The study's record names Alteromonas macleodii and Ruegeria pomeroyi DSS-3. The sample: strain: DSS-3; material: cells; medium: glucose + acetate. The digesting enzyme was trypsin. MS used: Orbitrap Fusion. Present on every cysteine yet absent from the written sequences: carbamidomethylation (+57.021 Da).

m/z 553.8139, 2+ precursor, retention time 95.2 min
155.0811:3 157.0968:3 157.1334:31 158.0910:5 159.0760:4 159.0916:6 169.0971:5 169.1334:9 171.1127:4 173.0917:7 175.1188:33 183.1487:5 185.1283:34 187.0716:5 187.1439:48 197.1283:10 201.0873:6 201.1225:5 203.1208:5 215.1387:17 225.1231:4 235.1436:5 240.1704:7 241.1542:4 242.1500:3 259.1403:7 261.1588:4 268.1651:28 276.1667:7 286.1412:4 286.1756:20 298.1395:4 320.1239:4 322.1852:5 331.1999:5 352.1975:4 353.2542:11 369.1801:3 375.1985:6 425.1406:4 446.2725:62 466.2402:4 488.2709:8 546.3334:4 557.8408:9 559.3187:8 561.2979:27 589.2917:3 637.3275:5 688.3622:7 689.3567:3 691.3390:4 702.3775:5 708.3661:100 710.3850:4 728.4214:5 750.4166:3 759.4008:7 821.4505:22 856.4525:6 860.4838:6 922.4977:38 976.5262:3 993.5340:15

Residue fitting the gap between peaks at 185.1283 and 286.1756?
Peak-to-peak difference 101.0473; matches threonine (T), residue mass 101.0477.

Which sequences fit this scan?
LATIFDGITR
Confidence: 99%

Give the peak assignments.
- int. AT-18, 155.0811
- a2, 157.1334
- y1-17, 158.0910
- int. GI, 171.1127
- int. AT, 173.0917
- y1, 175.1188
- b2, 185.1283
- int. TI-28, 187.1439
- int. TI-18, 197.1283
- int. TI, 215.1387
- y2-17, 259.1403
- int. IF, 261.1588
- b3-18, 268.1651
- y2, 276.1667
- int. DGI, 286.1412
- b3, 286.1756
- int. FDG, 320.1239
- y4, 446.2725
- y9-18^2+, 488.2709
- b5, 546.3334
- y5, 561.2979
- y6-17, 691.3390
- y6, 708.3661
- y7, 821.4505
- y8, 922.4977
- y9, 993.5340
Likely co-fragmented peptide: DGDHIHLNLSHLPAEALAER, 4+, precursor 552.78. Ions: y3 375.1985, b4 425.1406, y5 559.3187, y6 688.3622, y7 759.4008, y8 856.4525